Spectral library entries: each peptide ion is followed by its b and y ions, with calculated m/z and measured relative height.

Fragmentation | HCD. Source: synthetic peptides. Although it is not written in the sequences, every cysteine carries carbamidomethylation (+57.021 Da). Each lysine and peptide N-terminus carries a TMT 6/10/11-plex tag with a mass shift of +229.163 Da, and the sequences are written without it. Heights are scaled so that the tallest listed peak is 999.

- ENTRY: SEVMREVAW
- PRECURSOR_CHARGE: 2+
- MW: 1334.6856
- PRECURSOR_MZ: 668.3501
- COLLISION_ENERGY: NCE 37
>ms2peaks
205.097 = 666 <y1>
276.134 = 349 <y2>
317.202 = 222 <b1>
416.731 = 333 <b5^2>
446.245 = 491 <b2>
481.252 = 507 <b6^2>
530.787 = 396 <b7^2>
545.313 = 999 <b3>
566.305 = 619 <b8^2>
660.346 = 111 <y5>
676.354 = 539 <b4>
791.387 = 159 <y6>
890.455 = 507 <y7>
1019.498 = 222 <y8>
1131.603 = 79 <b8>

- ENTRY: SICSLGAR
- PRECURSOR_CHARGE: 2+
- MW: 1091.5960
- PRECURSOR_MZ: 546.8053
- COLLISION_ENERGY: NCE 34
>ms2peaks
175.119 = 999 <y1>
246.156 = 40 <y2>
303.178 = 90 <y3>
317.202 = 360 <b1>
416.262 = 90 <y4>
430.286 = 200 <b2>
503.294 = 140 <y5>
590.317 = 240 <b3>
663.324 = 270 <y6>
677.349 = 619 <b4>
776.408 = 260 <y7>
790.433 = 390 <b5>
847.455 = 549 <b6>
918.492 = 410 <b7>

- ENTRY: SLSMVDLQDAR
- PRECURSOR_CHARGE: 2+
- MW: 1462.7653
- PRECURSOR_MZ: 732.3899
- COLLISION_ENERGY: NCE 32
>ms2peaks
175.119 = 160 <y1>
246.156 = 999 <y2>
317.202 = 130 <b1>
361.183 = 30 <y3>
430.286 = 110 <b2>
489.242 = 20 <y4>
517.318 = 90 <b3>
602.326 = 490 <y5>
648.359 = 140 <b4>
717.353 = 50 <y6>
747.427 = 130 <b5>
816.421 = 40 <y7>
862.454 = 519 <b6>
947.461 = 30 <y8>
975.538 = 90 <b7>
1034.494 = 100 <y9>
1103.597 = 60 <b8>
1147.578 = 60 <y10>
1218.624 = 430 <b9>
1289.661 = 60 <b10>

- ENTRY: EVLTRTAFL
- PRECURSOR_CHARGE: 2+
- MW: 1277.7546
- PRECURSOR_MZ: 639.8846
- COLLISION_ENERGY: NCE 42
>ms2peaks
132.102 = 90 <y1>
279.170 = 430 <y2>
359.213 = 919 <b1>
414.761 = 340 <b5^2>
458.281 = 739 <b2>
465.285 = 140 <b6^2>
500.803 = 160 <b7^2>
571.365 = 999 <b3>
574.337 = 170 <b8^2>
607.356 = 120 <y5>
672.413 = 360 <b4>
708.404 = 160 <y6>
821.488 = 150 <y7>
920.556 = 330 <y8>
1000.599 = 10 <b7>

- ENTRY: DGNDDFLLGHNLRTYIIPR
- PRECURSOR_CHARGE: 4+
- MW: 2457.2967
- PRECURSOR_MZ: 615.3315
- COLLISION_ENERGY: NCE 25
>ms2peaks
175.119 = 20 <y1>
272.172 = 20 <y2>
345.197 = 20 <b1>
385.256 = 10 <y3>
402.219 = 10 <b2>
428.251 = 70 <y10^3>
447.258 = 70 <y11^3>
484.953 = 170 <y12^3>
498.340 = 10 <y4>
516.262 = 40 <b3>
516.322 = 10 <y8^2>
522.647 = 100 <y13^3>
566.292 = 20 <b13^3>
571.670 = 150 <y14^3>
573.343 = 70 <y9^2>
610.012 = 50 <y15^3>
631.289 = 90 <b4>
641.873 = 200 <y10^2>
657.320 = 20 <b10^2>
661.403 = 10 <y5>
670.383 = 999 <y11^2>
726.925 = 909 <y12^2>
746.315 = 639 <b5>
762.451 = 20 <y6>
783.467 = 300 <y13^2>
857.002 = 70 <y14^2>
893.384 = 599 <b6>
914.515 = 10 <y15^2>
1006.468 = 290 <b7>
1119.552 = 30 <b8>
1176.573 = 20 <b9>

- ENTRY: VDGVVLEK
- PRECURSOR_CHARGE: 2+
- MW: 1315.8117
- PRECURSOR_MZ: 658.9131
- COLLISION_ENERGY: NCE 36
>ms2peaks
329.239 = 440 <b1>
376.276 = 609 <y1>
444.266 = 999 <b2>
501.287 = 280 <b3>
505.318 = 410 <y2>
600.355 = 679 <b4>
618.402 = 569 <y3>
699.424 = 599 <b5>
717.471 = 519 <y4>
812.508 = 320 <b6>
816.539 = 80 <y5>
873.561 = 679 <y6>
941.551 = 290 <b7>
988.588 = 509 <y7>

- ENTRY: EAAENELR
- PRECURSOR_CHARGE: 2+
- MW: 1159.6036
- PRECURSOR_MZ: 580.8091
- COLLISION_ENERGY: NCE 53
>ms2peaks
175.119 = 999 <y1>
288.203 = 569 <y2>
359.213 = 589 <b1>
417.246 = 40 <y3>
430.250 = 609 <b2>
501.287 = 500 <b3>
531.289 = 70 <y4>
630.330 = 350 <b4>
731.368 = 20 <y6>
744.373 = 160 <b5>
802.405 = 40 <y7>
873.415 = 20 <b6>

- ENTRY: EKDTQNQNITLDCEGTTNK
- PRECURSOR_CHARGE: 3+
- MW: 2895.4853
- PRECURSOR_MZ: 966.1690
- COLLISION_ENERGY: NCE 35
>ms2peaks
359.213 = 60 <b1>
376.276 = 240 <y1>
416.252 = 400 <b3^2>
466.776 = 50 <b4^2>
490.319 = 210 <y2>
530.806 = 120 <b5^2>
587.827 = 250 <b6^2>
591.366 = 230 <y3>
651.856 = 380 <b7^2>
692.414 = 100 <y4>
708.878 = 999 <b8^2>
716.471 = 20 <b2>
749.435 = 360 <y5>
765.420 = 260 <b9^2>
815.944 = 110 <b10^2>
831.498 = 190 <b3>
872.486 = 20 <b11^2>
878.478 = 120 <y6>
929.999 = 70 <b12^2>
932.545 = 30 <b4>
1038.509 = 280 <y7>
1060.604 = 100 <b5>
1074.536 = 20 <b14^2>
1153.536 = 300 <y8>
1174.647 = 130 <b6>
1266.620 = 200 <y9>
1302.705 = 90 <b7>
1367.667 = 240 <y10>
1416.748 = 110 <b8>
1480.751 = 30 <y11>
1529.832 = 30 <b9>
1594.794 = 20 <y12>
1630.880 = 20 <b10>

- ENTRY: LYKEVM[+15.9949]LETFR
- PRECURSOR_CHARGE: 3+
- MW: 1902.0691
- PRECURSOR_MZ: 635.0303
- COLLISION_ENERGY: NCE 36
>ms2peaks
175.119 = 999 <y1>
322.187 = 163 <y2>
343.254 = 510 <b1>
423.235 = 571 <y3>
432.291 = 265 <b3^2>
496.813 = 877 <b4^2>
506.318 = 184 <b2>
546.347 = 714 <b5^2>
552.278 = 122 <y4>
619.865 = 347 <b6^2>
665.362 = 204 <y5>
676.407 = 143 <b7^2>
699.387 = 41 <y9^2>
740.928 = 326 <b8^2>
780.918 = 102 <y10^2>
791.452 = 143 <b9^2>
812.397 = 61 <y6>
864.986 = 143 <b10^2>
911.466 = 41 <y7>

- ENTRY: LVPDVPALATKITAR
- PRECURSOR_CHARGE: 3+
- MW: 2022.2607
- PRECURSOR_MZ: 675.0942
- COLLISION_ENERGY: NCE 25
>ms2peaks
175.119 = 110 <y1>
246.156 = 30 <y2>
343.254 = 180 <b1>
442.323 = 410 <b2>
551.861 = 30 <y8^2>
635.906 = 220 <y10^2>
654.402 = 519 <b4>
685.440 = 999 <y11^2>
753.471 = 180 <b5>
782.497 = 110 <b11^2>
791.480 = 889 <y13^2>
839.039 = 70 <b12^2>
841.014 = 350 <y14^2>
889.563 = 50 <b13^2>
918.593 = 60 <y6>
921.561 = 40 <b7>
925.082 = 190 <b14^2>
989.630 = 40 <y7>
1270.804 = 40 <y10>

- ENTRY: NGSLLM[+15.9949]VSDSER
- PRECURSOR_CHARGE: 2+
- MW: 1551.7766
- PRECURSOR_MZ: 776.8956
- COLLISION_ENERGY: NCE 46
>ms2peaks
175.119 = 999 <y1>
304.162 = 170 <y2>
344.213 = 280 <b1>
391.194 = 999 <y3>
401.235 = 220 <b2>
488.267 = 869 <b3>
506.221 = 150 <y4>
593.253 = 90 <y5>
601.351 = 769 <b4>
692.321 = 70 <y6>
714.435 = 490 <b5>
861.470 = 30 <b6>

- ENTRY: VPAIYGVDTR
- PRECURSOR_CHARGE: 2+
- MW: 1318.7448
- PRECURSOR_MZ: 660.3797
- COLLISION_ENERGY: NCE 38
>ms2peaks
175.119 = 80 <y1>
276.167 = 999 <y2>
329.239 = 529 <b1>
391.194 = 10 <y3>
426.291 = 10 <b2>
497.328 = 70 <b3>
547.283 = 30 <y5>
610.413 = 100 <b4>
710.347 = 40 <y6>
773.476 = 30 <b5>
823.431 = 20 <y7>
830.497 = 40 <b6>
894.468 = 20 <y8>
929.566 = 10 <b7>
991.521 = 440 <y9>
1044.593 = 100 <b8>